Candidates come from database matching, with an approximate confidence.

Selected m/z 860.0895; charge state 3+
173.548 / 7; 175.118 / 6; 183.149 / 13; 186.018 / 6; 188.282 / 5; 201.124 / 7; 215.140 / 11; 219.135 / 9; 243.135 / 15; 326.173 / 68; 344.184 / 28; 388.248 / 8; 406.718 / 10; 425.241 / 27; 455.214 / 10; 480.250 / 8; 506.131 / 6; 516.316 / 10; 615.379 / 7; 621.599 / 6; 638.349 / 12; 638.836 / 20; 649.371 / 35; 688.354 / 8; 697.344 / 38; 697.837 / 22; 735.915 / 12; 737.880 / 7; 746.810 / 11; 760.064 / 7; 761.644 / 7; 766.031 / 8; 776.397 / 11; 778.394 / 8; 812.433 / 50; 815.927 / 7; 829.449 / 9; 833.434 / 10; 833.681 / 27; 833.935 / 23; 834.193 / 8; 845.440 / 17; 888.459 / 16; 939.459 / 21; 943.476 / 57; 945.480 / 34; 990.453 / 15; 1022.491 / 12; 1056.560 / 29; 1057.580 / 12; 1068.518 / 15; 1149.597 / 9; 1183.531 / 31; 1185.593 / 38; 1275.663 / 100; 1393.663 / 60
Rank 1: HGLEVIYMIEPIDEYC(cm)VQQLK (prob. 99%)
Modifications: carboxymethylation on C16
Chemical formula: C116H180N26O36S2
Calculated monoisotopic mass: 2577.2495 Da
Precursor mass error: -1.1 ppm
Share of listed intensity explained: 46%
Stretches of unproven order: H1-I6, P11-I12, Q19-K21
Interpreted peaks: PID internal at 326.173, y3 at 388.248, b7^2+ at 406.718, EPID internal at 455.214, y4 at 516.316, y5 at 615.379, b6 at 649.371, y11^2+ at 697.344, y6 at 776.397, b7 at 812.433, y7 at 939.459, b8 at 943.476, b9 at 1056.560, y8 at 1068.518, y9 at 1183.531, b10 at 1185.593, y11 at 1393.663

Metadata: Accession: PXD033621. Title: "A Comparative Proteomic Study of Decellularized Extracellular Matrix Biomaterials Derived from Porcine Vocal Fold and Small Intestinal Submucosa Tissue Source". The sample is from Sus scrofa. Experimental condition: material: vocal fold; treatment: native (not decellularized). The digest was prepared with trypsin. MS used: Orbitrap Fusion.